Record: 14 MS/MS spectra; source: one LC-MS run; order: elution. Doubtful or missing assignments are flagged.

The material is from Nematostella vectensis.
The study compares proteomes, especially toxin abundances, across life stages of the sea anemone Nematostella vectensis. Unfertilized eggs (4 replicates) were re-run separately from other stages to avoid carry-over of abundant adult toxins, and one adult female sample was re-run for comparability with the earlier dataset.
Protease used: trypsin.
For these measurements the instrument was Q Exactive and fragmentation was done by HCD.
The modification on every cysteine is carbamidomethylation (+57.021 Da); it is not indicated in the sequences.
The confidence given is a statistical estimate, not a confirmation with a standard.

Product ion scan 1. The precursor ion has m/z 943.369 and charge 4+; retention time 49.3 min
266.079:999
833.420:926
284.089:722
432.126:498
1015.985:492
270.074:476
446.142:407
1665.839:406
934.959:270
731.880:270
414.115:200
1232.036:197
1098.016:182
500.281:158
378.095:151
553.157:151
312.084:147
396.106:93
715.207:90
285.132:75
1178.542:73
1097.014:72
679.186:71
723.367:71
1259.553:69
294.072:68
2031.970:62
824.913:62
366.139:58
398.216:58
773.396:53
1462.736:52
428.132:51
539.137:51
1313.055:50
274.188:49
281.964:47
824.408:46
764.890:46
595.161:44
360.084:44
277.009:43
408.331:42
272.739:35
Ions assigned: none
Shortlist: not identified

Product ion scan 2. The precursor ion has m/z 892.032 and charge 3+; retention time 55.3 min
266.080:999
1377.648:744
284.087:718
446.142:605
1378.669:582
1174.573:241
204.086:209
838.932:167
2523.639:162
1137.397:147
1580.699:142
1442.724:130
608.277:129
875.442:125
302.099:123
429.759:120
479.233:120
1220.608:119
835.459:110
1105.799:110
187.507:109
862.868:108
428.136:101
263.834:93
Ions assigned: none
Shortlist: no peptide assigned

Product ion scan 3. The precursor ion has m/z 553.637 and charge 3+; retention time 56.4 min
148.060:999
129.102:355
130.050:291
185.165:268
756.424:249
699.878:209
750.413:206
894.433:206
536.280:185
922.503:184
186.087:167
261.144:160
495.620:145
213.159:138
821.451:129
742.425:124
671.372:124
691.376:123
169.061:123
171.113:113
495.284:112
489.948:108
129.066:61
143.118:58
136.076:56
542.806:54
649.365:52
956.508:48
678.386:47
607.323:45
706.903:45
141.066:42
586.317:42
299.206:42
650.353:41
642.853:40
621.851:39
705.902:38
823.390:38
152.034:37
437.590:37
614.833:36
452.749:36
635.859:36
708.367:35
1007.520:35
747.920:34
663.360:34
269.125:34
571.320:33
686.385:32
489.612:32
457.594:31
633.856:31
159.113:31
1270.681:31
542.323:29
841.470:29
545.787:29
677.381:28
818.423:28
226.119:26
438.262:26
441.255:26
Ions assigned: none
Shortlist: not identified

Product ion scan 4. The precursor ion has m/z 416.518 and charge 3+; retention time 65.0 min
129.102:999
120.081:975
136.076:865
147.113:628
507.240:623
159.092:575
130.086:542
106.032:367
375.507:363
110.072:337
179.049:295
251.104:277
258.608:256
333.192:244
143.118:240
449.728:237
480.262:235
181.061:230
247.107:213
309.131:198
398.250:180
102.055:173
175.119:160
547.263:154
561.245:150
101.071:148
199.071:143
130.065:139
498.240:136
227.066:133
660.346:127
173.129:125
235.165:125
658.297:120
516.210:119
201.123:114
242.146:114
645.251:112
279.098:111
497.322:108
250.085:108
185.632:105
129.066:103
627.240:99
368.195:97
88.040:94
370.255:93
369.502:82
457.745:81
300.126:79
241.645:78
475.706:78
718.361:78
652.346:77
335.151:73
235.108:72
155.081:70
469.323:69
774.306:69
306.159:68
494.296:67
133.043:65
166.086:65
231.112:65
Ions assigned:
147.11 → y1 +K
516.21 → b6
129.10 → y1-H2O
130.09 → y1-NH3
102.06 → E immonium
Shortlist:
* SAGNEGTEPEEK (uncertain)

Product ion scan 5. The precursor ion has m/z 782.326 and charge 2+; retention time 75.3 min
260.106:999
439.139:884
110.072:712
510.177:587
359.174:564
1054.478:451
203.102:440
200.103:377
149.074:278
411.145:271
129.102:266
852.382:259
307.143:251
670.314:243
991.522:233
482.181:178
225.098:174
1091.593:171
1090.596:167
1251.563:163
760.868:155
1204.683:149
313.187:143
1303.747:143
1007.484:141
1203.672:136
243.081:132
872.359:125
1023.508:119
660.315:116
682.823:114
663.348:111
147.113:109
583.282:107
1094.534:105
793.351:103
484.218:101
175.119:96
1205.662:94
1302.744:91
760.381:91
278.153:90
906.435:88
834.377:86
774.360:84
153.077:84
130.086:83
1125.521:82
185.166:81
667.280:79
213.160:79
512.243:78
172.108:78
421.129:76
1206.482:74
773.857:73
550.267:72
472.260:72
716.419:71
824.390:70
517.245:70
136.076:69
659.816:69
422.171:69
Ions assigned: none
Shortlist: no reliable match

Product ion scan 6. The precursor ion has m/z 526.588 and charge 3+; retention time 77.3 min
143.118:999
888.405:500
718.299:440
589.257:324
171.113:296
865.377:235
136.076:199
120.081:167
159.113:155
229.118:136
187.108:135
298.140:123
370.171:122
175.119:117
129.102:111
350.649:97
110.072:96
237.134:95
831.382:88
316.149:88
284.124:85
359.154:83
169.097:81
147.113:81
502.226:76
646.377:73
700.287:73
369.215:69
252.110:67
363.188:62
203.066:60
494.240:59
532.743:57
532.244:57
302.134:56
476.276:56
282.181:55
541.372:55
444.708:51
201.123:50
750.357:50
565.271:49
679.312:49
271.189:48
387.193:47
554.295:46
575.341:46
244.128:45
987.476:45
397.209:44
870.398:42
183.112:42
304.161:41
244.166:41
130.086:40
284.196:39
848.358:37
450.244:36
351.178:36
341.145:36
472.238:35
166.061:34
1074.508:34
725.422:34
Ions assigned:
147.11 → y1 +K
888.41 → b8
1074.51 → b10 +SV
129.10 → y1-H2O
130.09 → y1-NH3
870.40 → b8-H2O
Shortlist:
* IEIQAMDSSVDNQK (outside chance)

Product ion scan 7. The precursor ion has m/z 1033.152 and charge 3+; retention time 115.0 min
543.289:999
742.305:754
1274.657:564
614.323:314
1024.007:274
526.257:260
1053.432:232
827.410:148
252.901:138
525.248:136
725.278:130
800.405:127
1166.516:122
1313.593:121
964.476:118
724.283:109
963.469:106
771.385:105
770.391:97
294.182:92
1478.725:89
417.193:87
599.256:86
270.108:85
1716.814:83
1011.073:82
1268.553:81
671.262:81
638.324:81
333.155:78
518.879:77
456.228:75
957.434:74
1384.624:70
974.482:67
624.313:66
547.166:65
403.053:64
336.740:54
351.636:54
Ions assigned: none
Shortlist: none found

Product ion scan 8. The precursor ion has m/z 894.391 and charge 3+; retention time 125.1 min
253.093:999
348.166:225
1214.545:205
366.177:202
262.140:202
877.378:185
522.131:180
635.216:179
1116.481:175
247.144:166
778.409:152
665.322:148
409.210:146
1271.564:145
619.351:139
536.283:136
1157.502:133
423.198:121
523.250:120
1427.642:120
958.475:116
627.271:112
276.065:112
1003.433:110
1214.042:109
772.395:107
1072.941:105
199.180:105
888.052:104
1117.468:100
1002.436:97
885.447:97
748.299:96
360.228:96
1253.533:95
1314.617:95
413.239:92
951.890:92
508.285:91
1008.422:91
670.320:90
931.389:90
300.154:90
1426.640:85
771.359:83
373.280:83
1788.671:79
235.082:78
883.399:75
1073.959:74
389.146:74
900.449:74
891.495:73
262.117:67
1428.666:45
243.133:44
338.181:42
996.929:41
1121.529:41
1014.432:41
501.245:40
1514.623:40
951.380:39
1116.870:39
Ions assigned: none
Shortlist: no reliable match

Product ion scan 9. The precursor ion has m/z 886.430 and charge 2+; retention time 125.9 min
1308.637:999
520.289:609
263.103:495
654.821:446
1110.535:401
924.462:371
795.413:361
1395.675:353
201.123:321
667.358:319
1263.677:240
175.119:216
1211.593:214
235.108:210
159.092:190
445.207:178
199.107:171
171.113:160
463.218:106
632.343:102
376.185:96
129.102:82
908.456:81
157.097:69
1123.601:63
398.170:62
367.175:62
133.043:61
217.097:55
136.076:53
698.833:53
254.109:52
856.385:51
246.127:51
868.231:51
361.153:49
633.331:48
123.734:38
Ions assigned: none
Shortlist: no reliable match

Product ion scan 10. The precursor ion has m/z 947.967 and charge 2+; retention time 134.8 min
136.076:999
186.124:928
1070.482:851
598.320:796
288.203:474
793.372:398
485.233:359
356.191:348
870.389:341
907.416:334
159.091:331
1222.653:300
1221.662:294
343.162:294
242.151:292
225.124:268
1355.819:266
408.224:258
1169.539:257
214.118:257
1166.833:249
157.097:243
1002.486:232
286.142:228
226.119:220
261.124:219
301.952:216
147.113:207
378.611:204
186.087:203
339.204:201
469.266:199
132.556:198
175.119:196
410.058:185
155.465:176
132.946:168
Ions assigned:
147.11 → y1 +K
793.37 → y7
907.42 → y8 +N
1070.48 → y9 +Y
1169.54 → y10 +V
485.23 → b4
598.32 → b5 +L
225.12 → b2-H2O
356.19 → IQN internal
136.08 → Y immonium
Shortlist:
* [+42.0106]-SIQNLQVYNPFEDASK (probable)
Formula: C84H127N21O29; Residues whose order the peaks leave open: S1-N4, P10-S15

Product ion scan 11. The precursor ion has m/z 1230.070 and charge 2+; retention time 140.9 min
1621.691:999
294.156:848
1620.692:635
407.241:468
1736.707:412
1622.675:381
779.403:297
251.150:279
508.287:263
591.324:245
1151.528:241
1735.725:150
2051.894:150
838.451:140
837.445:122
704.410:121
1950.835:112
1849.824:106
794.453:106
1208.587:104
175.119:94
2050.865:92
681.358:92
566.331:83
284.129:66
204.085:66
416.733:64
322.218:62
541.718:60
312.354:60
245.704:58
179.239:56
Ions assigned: none
Shortlist: not identified

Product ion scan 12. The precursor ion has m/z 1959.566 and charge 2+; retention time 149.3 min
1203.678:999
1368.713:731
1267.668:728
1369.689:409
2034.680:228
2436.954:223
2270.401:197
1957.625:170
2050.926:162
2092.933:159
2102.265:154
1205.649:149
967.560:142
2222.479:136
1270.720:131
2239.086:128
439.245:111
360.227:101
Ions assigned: none
Shortlist: unknown

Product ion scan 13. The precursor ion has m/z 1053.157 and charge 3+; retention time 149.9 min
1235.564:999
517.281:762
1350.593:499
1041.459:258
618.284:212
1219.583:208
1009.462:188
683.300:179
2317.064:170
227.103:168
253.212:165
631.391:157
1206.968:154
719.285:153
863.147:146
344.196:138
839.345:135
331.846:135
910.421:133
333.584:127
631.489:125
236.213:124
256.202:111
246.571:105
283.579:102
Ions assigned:
517.28 → y5
1009.46 → y9
1235.56 → y11 +PE
618.28 → y11^2
1350.59 → y12 +D
910.42 → b8
1041.46 → b9 +M
1219.58 → b11-H2O
227.10 → PE internal
344.20 → PVF internal
683.30 → PNEQVD internal
719.29 → PEFTED internal
Shortlist:
* LNPNEQVDMPVFFYIDPEFTEDPAMAK (uncertain)

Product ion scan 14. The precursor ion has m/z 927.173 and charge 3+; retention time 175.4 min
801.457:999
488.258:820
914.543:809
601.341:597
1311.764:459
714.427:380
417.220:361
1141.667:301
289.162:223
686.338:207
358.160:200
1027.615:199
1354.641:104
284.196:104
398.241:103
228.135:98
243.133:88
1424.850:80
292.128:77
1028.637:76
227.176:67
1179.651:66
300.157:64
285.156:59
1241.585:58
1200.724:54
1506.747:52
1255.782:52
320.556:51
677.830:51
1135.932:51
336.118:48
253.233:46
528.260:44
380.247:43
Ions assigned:
289.16 → y2 +NR
417.22 → y3 +Q
488.26 → y4 +A
601.34 → y5 +L
714.43 → y6 +L
801.46 → y7 +S
914.54 → y8 +L
1027.62 → y9 +L
1141.67 → y10 +N
1311.76 → y12 +GL
1424.85 → y13 +L
284.20 → b3 +GIL
528.26 → b5 +ED
686.34 → b7 +SA
1241.59 → b11
1354.64 → b12 +L
1506.75 → b14-H2O
227.18 → IL internal
228.14 → LN internal
243.13 → LE internal
285.16 → GLN internal
292.13 → YQ internal
358.16 → LED internal
398.24 → LGLN internal
Shortlist:
* GILEDSAYTYQLLGLNLLSLLAQNR via the M+1 peak (probable)
Formula: C125H204N32O39; Residues whose order the peaks leave open: G1-L3, E4-D5, S6-A7, Y8-Q11, G14-L15, N24-R25